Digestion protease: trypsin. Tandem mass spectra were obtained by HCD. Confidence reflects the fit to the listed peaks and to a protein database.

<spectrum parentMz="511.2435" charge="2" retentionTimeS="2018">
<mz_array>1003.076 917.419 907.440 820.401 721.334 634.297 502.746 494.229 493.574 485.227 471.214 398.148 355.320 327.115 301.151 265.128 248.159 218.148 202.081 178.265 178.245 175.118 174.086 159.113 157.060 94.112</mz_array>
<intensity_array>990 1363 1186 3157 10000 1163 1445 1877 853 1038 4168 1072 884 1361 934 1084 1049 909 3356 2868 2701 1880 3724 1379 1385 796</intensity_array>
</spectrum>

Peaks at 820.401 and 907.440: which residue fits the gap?
Gap of 87.039 observed, consistent with residue mass 87.032 for serine (S).

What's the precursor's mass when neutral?
First m/z − 1.00728, then × 2: 1020.472 Da.

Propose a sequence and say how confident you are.
#1 NSVSEQETK [0.99]

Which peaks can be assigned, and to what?
721.334 y6; 174.086 a2; 202.081 b2; 820.401 y7; 907.440 y8; 634.297 y5; 248.159 y2; 301.151 b3

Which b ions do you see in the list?
b2 and b3.

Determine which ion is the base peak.
The ion y6 accounts for m/z 721.334: the last 6 residues (SEQETK), charge 1+.